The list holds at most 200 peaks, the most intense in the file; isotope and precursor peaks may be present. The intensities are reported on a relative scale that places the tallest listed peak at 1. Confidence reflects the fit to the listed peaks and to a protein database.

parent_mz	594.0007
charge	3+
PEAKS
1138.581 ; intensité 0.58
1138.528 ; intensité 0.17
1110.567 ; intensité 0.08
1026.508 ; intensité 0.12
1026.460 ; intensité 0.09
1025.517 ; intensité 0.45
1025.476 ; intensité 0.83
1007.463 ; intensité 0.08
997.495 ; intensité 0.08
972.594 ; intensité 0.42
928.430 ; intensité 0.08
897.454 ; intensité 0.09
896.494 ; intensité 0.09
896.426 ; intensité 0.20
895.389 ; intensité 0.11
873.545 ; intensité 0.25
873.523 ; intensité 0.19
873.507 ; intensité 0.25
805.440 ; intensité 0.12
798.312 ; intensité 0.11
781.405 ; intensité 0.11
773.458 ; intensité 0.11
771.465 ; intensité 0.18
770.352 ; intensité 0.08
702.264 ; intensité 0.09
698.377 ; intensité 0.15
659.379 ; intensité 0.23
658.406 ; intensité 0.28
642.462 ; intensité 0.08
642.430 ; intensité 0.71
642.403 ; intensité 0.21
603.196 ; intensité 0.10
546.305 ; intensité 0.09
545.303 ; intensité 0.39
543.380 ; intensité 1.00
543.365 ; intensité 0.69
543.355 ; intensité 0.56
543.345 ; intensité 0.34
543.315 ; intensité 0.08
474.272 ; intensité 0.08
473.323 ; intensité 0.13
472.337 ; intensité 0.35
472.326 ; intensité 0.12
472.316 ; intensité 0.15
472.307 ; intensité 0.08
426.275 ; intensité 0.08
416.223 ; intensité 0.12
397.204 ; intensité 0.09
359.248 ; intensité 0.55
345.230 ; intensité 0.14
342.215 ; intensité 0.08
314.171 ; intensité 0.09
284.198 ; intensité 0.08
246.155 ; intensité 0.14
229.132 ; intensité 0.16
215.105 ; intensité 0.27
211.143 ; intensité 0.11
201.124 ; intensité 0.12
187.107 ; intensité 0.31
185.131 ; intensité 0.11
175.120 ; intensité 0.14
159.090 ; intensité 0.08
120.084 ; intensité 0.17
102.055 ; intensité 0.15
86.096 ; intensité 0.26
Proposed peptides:
1. LPIVNEDDELVAIIAR: almost certain
Molecular formula: C79H134N20O26
Precursor mass error: +1.4 ppm
Matched intensity: 32%
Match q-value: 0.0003
Protein match: Inosine-5'-monophosphate dehydrogenase 2 (IMPDH2, P12268)
Neutral mass: 1778.980 Da
Order not fixed by the main ion series: L1-P2, I3-D7
Fragment annotation: 175.120 -> y1; 246.155 -> y2; 472.326 -> y4; 543.365 -> y5; 642.430 -> y6; 211.143 -> b2; 781.405 -> b7; 896.426 -> b8; 1025.476 -> b9; 1138.581 -> b10; 229.132 -> y2-NH3; 342.215 -> y3-NH3; 1007.463 -> b9-H2O; 1110.567 -> a10; 284.198 -> int. LVA; 86.096 -> L/I immonium; 102.055 -> E immonium

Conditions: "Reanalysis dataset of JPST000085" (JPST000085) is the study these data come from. Sample source (organism): Homo sapiens. Recorded for this sample: strain: 585A1 induced pluripotent stem cell line; material: cells. Enzyme used for proteolysis: trypsin. Instrument for these spectra: TripleTOF 5600.